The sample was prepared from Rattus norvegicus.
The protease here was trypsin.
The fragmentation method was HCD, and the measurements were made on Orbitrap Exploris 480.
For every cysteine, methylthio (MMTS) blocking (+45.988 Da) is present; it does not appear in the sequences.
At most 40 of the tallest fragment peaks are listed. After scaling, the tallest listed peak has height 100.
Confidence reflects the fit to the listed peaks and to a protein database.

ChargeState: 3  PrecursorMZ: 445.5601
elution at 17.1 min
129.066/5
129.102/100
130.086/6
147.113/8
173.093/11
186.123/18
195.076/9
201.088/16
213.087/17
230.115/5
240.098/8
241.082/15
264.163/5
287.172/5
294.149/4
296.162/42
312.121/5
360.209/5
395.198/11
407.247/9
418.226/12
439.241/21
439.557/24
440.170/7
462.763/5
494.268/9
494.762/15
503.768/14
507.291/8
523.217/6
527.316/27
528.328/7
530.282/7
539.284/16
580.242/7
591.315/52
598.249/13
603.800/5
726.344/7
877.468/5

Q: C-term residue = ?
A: Lysine, i.e. K.

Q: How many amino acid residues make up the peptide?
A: Length: 12 residues.

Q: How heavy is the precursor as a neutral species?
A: The m/z less the proton mass (1.00728), all multiplied by 3, is 1333.658 Da.

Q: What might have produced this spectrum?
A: QEAETGKPVTM[+15.9949]K
Confidence in the match: 99%
Alternative assignments: -

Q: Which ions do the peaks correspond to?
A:
147.113	y1
294.149	y2
395.198	y3
494.268	y4
591.315	y5
296.162	y5(2+)
360.209	y6(2+)
877.468	y8
439.241	y8(2+)
503.768	y9(2+)
539.284	y10(2+)
603.800	y11(2+)
129.102	y1-H2O
130.086	y1-NH3
527.316	y5-CH4SO
264.163	y5-CH4SO(2+)
407.247	y8-CH4SO(2+)
494.762	y9-H2O(2+)
530.282	y10-H2O(2+)
240.098	b2-H2O
241.082	b2-NH3
312.121	b3-NH3
440.170	b4-H2O
598.249	b6-H2O
726.344	b7-H2O
230.115	a2
439.557	precursor-H2O(3+)
173.093	EA-CO internal
186.123	GK internal
201.088	EA internal
287.172	TGK internal

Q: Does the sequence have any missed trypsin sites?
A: Missed cleavages: none.